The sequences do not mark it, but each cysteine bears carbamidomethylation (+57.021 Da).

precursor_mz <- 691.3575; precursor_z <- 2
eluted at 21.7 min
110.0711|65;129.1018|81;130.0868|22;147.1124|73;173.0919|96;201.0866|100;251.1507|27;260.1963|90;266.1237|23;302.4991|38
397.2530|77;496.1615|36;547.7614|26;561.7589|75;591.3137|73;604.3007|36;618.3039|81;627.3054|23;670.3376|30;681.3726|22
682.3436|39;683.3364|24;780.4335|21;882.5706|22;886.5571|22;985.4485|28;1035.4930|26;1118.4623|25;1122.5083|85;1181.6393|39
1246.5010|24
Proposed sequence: AETGDKVYVHLK with a sodium ion in place of a proton (+21.982 Da) (unlocalised)
Estimated probability: 0.40
Other candidates: other (0.60)
Peak assignments: b2 201.0866 | a2 173.0919 | y2 260.1963 | b10 1122.5083 | y1-H2O 129.1018 | b11++ 618.3039 | y3 397.2530 | b10++ 561.7589 | y1 147.1124 | y10++ 591.3137 | immonium H 110.0711 | y10 1181.6393 | precursor-H2O++ 682.3436 | b5 496.1615 | b9 985.4485 | int. HL 251.1507 | y7 886.5571 | y1-NH3 130.0868

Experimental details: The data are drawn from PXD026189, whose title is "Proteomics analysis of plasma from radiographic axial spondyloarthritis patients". In terms of species, the sample is from Homo sapiens. Experimental condition: material: depleted plasma; time: baseline; treatment: none (pre-treatment); clinical group: axial spondyloarthritis, responder. Digestion protease: trypsin. Acquisition was done on Q Exactive HF.